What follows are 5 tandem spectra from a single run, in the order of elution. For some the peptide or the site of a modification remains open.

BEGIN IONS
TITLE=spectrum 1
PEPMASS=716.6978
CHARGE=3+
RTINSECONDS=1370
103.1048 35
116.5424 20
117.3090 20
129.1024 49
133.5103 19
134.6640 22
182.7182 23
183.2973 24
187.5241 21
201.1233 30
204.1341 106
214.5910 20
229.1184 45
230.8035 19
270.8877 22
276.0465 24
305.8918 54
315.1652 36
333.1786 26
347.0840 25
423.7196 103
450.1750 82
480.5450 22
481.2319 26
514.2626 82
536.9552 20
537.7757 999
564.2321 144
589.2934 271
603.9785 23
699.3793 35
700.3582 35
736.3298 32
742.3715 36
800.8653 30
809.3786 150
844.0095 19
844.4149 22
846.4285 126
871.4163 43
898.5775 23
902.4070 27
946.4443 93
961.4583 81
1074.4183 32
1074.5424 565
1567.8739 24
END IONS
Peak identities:
- y16 2+, 946.4443
- y1-H2O, 129.1024
- b13-NH3 2+, 742.3715
- parent 2+, 1074.5424
Rank 1: KQLPNESTLFDQVNSNWK
Posterior probability: 0.25

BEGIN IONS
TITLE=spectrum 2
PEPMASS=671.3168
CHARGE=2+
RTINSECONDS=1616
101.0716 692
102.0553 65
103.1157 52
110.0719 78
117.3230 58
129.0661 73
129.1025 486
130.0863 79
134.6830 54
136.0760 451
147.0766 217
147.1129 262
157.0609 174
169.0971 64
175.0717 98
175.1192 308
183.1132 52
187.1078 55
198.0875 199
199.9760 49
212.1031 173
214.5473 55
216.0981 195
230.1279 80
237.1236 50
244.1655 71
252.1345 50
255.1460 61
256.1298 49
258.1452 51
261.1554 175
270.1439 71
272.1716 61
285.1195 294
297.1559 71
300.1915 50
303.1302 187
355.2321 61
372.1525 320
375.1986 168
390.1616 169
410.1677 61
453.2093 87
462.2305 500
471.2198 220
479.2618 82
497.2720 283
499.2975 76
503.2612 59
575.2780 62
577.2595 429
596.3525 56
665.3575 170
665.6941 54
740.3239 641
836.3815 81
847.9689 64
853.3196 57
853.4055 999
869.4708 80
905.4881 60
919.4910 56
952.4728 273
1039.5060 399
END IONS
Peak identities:
- y1, 147.1129
- y2, 261.1554
- y3, 375.1986
- y4, 462.2305
- y5, 577.2595
- y6, 740.3239
- y7, 853.4055
- y8, 952.4728
- y9, 1039.5060
- b2, 175.0717
- b3, 303.1302
- b4, 390.1616
- y1-H2O, 129.1025
- y1-NH3, 130.0863
- y7-NH3, 836.3815
- y10-H2O 2+, 575.2780
- b2-H2O, 157.0609
- b3-H2O, 285.1195
- b4-H2O, 372.1525
- b5-H2O, 471.2198
- a2, 147.0766
- internal SV-H2O, 169.0971
- internal SV, 187.1078
- internal SQ-H2O, 198.0875
- internal SQ, 216.0981
- internal SVL, 300.1915
- imm Q, 101.0716
- imm Y, 136.0760
Rank 1: SSQSVLYS[Formyl]SNNK
Posterior probability: 0.85
Other possibilities: SSQSVLYSS[Formyl]NNK, probability 0.05
Too few site-determining ions to place the modification firmly.
Precursor error: -1.3 ppm; From protein: Immunoglobulin kappa variable 4-1 (IGKV4-1, P06312); Taxon: Homo sapiens

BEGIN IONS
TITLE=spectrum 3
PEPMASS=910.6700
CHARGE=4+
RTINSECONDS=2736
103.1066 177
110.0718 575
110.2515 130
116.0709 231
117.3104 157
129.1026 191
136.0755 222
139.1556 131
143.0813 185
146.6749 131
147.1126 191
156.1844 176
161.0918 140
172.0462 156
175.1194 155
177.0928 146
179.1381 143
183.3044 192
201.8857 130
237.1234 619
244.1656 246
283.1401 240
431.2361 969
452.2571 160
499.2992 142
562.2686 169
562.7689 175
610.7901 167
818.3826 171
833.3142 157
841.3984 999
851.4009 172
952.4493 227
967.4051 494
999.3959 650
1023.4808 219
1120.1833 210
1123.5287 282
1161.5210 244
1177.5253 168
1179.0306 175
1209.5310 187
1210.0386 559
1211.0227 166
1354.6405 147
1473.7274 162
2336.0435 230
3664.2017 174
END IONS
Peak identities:
- y1, 175.1194
- y4, 431.2361
- y8, 851.4009
- y9, 952.4493
- y10, 1023.4808
- b8, 841.3984
- b11, 1123.5287
- b11 2+, 562.2686
- b12 2+, 610.7901
- internal PQG, 283.1401
- imm H, 110.0718
- b11 2+ iso1, 562.7689
Rank 1: DHSHGPPLPQGPPPLLPM[+15.9949]SCSSCQHATFGTN[+0.9840]GAQR
Posterior probability: 0.45

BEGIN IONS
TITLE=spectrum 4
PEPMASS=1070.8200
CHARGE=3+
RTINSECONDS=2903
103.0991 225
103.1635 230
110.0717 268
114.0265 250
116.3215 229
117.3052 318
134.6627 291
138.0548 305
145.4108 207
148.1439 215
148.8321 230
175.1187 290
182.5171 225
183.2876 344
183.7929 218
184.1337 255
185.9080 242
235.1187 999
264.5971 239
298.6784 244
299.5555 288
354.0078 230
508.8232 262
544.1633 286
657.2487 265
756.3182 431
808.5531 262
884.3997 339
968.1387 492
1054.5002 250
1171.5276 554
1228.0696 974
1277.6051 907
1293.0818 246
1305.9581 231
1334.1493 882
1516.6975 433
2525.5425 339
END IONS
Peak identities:
- y1, 175.1187
- y13, 1516.6975
- y15 2+, 884.3997
- y21 2+, 1171.5276
- y22 2+, 1228.0696
- y23 2+, 1277.6051
- y24 2+, 1334.1493
- b4, 544.1633
- b5, 657.2487
- b6, 756.3182
- internal PH, 235.1187
- imm H, 110.0717
Rank 1: C[+119.0041]SPHLVLSALTSDNHGATYAFSGTHYWR
Posterior probability: 0.35

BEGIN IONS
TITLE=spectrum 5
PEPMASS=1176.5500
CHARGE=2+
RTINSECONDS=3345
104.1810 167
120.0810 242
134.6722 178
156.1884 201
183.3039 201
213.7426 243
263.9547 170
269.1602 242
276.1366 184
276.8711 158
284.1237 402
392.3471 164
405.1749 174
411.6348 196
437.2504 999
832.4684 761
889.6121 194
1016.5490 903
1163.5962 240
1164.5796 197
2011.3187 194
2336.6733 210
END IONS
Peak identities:
- y2, 269.1602
- y4, 437.2504
- y8, 832.4684
- y10, 1016.5490
- b3, 276.1366
- b4, 405.1749
- imm F, 120.0810
Rank 1: AGFEWNEDGAGTTPSPGLQPAHL
Posterior probability: 0.90
Precursor error: +1.5 ppm; From protein: Pigment epithelium-derived factor (SERPINF1, P36955); Taxon: Homo sapiens

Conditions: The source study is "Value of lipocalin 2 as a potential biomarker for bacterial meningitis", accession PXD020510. Origin (species): Homo sapiens. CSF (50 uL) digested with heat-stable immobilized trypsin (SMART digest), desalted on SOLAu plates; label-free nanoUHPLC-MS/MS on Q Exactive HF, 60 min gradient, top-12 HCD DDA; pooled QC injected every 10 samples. Conditions of this sample: material: cerebrospinal fluid. Cleaved with trypsin. The instrument was Q Exactive HF.